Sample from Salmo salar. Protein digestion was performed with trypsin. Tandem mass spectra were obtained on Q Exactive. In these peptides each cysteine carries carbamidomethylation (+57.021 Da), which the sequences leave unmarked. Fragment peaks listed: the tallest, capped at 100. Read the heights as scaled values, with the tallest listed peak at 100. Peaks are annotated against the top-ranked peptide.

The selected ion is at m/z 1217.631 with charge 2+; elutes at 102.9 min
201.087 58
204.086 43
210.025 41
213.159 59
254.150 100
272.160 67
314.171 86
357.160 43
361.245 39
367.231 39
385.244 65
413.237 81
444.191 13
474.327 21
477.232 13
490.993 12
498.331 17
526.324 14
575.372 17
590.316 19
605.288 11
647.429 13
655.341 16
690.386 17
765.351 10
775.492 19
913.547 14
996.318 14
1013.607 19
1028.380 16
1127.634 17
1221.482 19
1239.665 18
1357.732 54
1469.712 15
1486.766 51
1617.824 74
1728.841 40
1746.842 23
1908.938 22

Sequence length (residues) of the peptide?
21 residues long.

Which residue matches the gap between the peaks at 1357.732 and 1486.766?
Subtraction gives 129.034, which matches the residue mass of glutamate (E) (129.043).

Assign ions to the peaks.
361.245	y3
474.327	y4
575.372	y5
775.492	y7
1013.607	y9
1127.634	y10
1357.732	y12
1486.766	y13
1617.824	y14
1908.938	y16
213.159	b2
413.237	b4
526.324	b5
1239.665	y11-NH3
1728.841	y15-NH3
385.244	a4
498.331	a5
201.087	int AE
314.171	int AEL
477.232	int AELY

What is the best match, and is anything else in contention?
LVAELYQMETENTHSLTLTLK
Confidence: high

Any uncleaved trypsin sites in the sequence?
No.

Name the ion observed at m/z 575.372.
Assignment for m/z 575.372: y5, i.e. the last 5 residues (TLTLK), charge 1+.